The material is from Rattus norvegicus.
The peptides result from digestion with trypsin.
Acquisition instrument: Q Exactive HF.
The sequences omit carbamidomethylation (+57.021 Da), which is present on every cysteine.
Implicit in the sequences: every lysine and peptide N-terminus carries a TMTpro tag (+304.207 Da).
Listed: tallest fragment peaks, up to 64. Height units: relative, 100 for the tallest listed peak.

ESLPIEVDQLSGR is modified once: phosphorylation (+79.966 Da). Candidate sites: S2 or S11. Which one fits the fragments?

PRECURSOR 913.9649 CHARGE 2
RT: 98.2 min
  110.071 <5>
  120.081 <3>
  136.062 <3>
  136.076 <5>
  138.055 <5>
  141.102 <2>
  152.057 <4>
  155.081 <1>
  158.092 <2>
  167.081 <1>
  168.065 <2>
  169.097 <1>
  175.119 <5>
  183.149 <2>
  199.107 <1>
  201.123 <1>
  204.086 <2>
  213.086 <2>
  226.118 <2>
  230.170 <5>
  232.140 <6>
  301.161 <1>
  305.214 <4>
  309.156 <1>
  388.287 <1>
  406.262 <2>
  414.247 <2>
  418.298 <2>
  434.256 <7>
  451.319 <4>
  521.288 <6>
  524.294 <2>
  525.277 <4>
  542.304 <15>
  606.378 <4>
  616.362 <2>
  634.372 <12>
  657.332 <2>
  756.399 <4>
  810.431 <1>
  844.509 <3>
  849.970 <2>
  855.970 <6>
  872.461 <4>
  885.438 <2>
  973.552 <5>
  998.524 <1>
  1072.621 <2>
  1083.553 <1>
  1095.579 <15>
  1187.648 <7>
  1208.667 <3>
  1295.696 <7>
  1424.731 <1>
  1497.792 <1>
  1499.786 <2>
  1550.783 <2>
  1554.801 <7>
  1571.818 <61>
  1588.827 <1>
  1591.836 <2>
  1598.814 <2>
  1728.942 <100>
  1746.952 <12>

ESLPIEVDQLS(ph)GR, with S11 as the site. Modification at S11 explains b2 at 521.288, b3 at 634.372 and b8 at 1187.648; modification at S2 does not.

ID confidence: almost certain, 99%
Assigned peaks: 158.09: y1-NH3, 175.12: y1, 232.14: y2, 301.16: y3-H3PO4, 305.21: whole tag, 406.26: a1, 414.25: y4-H3PO4, 434.26: b1, 521.29: b2, 542.30: y5-H3PO4, 606.38: a3, 616.36: b3-H2O, 634.37: b3, 657.33: y6-H3PO4, 756.40: y7-H3PO4, 844.51: b5, 885.44: y8-H3PO4, 973.55: b6, 998.52: y9-H3PO4, 1072.62: b7, 1095.58: y10-H3PO4, 1187.65: b8, 1208.67: y11-H3PO4, 1295.70: y12-H3PO4